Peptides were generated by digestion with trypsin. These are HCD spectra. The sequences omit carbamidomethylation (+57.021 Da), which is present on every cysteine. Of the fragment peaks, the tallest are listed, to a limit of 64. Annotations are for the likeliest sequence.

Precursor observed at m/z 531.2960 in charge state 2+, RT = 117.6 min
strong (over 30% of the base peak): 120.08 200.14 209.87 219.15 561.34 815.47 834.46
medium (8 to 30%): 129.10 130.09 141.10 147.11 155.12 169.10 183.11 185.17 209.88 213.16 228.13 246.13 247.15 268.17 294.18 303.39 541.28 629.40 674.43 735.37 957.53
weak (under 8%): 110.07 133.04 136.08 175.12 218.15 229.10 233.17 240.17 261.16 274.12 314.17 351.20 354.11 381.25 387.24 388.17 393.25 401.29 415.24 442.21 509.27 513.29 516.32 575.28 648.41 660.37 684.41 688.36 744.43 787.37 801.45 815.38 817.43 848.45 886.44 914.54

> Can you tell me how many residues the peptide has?
Number of residues: 9.

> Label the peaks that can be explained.
mz,ion
200.14,a2
120.08,imm F
561.34,y5
834.46,y7
268.17,internal PAV
674.43,y6
147.11,y1
129.10,y1-18
228.13,b2
294.18,y2
130.09,y1-17
388.17,b3
415.24,internal PAVF
393.25,y3
442.21,internal CLPA
133.04,imm C(cam)
381.25,internal LPAV
817.43,y7-17

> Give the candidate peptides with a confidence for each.
NICLPAVFK
How sure: 0.99
Probably co-isolated: FVADLDLIR [z=2] - y1 175.12, b2 247.15, y3 401.29, y4 516.32, y5 629.40, y6 744.43, y7 815.47, y8 914.54